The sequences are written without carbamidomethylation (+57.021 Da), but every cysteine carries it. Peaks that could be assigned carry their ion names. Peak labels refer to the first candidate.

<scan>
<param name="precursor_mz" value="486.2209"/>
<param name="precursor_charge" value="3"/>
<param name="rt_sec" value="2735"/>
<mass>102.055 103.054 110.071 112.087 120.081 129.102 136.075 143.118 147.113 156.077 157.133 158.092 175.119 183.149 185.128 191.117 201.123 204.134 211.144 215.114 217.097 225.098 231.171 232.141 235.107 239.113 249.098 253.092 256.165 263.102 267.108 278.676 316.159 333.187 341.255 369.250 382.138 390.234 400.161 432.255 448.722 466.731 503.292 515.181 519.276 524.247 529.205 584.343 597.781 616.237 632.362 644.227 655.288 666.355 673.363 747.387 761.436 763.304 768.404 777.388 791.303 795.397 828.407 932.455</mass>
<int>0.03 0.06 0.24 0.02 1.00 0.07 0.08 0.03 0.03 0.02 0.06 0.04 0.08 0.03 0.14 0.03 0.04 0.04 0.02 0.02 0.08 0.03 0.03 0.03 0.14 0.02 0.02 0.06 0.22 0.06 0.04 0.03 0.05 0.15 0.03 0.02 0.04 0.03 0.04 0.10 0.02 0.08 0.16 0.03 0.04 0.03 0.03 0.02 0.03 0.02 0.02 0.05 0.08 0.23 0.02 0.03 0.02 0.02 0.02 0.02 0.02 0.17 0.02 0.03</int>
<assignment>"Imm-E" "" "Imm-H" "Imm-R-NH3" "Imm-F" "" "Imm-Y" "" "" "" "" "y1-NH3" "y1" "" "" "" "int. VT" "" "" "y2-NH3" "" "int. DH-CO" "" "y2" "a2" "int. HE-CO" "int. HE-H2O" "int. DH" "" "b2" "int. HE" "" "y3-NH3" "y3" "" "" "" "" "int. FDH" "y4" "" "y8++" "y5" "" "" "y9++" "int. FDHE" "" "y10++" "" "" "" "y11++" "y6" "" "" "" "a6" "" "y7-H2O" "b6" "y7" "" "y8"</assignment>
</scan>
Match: FDFDHEYAVTGR, confident
Molecular formula: C66H89N17O21; Mass error: -0.7 ppm; Intensity explained: 71%; Bond coverage: 11 of 11; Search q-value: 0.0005; Order taken from the database: none

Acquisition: Digest: trypsin. Instrument for these spectra: Q Exactive.